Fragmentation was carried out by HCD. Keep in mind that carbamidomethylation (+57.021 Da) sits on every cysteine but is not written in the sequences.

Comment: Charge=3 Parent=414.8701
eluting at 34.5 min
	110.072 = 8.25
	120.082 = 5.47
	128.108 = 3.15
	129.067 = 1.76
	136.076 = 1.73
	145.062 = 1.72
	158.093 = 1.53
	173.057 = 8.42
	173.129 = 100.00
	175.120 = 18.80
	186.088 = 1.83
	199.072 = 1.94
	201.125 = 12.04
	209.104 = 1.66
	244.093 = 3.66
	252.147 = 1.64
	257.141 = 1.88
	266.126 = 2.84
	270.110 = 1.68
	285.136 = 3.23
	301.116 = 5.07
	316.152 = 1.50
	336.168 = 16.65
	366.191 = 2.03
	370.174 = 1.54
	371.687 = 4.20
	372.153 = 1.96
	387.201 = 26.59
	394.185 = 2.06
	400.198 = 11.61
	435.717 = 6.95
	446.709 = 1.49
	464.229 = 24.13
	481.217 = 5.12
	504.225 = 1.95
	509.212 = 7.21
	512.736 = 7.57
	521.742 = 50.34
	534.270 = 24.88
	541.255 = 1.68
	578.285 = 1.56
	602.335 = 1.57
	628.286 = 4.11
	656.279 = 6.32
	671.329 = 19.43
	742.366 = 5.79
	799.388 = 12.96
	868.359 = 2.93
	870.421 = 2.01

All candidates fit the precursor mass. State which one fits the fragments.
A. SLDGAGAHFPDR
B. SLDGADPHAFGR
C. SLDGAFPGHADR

(A)
Matched b and y ions stand at 16 for A, 11 for B and 10 for C.

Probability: 99%
Fragment assignments:
110.072,immonium H
120.082,immonium F
129.067,internal GA
145.062,internal DG-CO
158.093,y1-NH3
173.057,internal DG
173.129,a2
175.120,y1
186.088,internal GAG
201.125,b2
209.104,internal AH
244.093,internal DGA
257.141,internal HF-CO
266.126,internal GAH
285.136,internal HF
301.116,internal DGAG
316.152,b3
336.168,y5++
370.174,y3-NH3
371.687,y6++
387.201,y3
400.198,y7++
435.717,y8++
464.229,y9++
512.736,y10-H2O++
521.742,y10++
534.270,y4
578.285,y11++
671.329,y5
742.366,y6
799.388,y7
870.421,y8